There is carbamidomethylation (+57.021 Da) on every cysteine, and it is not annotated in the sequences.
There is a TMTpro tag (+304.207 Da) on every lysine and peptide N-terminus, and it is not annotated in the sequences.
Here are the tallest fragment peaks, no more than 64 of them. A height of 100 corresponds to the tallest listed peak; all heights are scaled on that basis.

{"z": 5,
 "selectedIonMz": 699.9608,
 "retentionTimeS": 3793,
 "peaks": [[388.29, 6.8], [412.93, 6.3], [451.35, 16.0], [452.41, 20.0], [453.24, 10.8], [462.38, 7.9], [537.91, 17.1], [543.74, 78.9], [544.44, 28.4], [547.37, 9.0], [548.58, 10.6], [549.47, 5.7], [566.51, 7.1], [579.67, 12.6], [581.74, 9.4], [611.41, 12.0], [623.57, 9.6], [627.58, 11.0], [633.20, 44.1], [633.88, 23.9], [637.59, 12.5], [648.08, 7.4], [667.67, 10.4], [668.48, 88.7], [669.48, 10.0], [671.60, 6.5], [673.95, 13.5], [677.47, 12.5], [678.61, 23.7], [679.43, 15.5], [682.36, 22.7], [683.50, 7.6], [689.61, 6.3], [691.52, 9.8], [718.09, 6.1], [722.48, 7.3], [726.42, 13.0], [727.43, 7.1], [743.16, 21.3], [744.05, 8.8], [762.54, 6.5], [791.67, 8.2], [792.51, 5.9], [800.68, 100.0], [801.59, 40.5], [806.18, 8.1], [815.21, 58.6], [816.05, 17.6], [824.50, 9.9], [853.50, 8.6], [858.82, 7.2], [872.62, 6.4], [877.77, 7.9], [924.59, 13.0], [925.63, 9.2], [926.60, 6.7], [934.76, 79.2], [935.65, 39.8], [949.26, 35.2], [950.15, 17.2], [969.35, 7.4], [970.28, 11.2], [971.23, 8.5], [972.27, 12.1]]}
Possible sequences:
* M(ox)NEEVKEDPGNPEEDKDCK: near certain, 99%
Chemical formula: C122[13C]28H243N29[15N]8O52S2
Share of listed intensity explained: 40%
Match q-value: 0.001
Order taken from the database: V5-K6, P9-G10, P12-E14, D15-K16
Fragment matches:
* 451.35 = y1
* 611.41 = y2
* 726.42 = y3
* 637.59 = y5++
* 815.21 = y8++
* 949.26 = y11++
* 633.20 = y11+++
* 452.41 = b1
* 566.51 = b2
* 824.50 = b4
* 678.61 = b6++
* 743.16 = b7++
* 800.68 = b8++
* 877.77 = b10++
* 934.76 = b11++ or y16+++
* 727.43 = y3 M+1

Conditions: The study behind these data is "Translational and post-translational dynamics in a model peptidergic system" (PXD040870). In terms of species, the sample is from Rattus norvegicus. Recorded for this sample: strain: Sprague Dawley; material: supraoptic nucleus (neuronal cell bodies); group: treatments mixed within TMT plex: control and 48 h water deprivation; fraction: 12. Digestion enzyme: trypsin. Run on Orbitrap Fusion Lumos, fragmented with CID. Fragment tolerance: 0.5 m/z.